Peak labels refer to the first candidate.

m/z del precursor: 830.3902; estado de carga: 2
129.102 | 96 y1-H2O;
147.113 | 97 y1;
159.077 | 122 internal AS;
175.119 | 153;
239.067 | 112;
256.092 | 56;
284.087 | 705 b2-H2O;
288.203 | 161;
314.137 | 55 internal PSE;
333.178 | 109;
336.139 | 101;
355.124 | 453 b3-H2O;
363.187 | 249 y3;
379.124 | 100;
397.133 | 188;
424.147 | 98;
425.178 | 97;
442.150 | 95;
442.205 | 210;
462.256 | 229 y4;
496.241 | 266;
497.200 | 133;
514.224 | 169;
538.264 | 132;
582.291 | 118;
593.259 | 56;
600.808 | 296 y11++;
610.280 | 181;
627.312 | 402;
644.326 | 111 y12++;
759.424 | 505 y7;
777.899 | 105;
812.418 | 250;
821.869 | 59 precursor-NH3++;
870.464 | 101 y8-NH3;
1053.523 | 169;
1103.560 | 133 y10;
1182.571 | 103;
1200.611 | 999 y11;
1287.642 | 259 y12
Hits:
1) ED[Carbamidomethyl]ASPSEQPTVVSEK (0.35)
2) E[Carbamidomethyl]DASPSEQPTVVSEK (0.35)
The fragments leave the site open.

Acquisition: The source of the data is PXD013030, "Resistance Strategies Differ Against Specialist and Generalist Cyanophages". Recorded for this sample: organism: Synechococcus; treatment: cyanophage infection. Digestion protease: trypsin. Fragmentation: HCD; instrument: Q Exactive.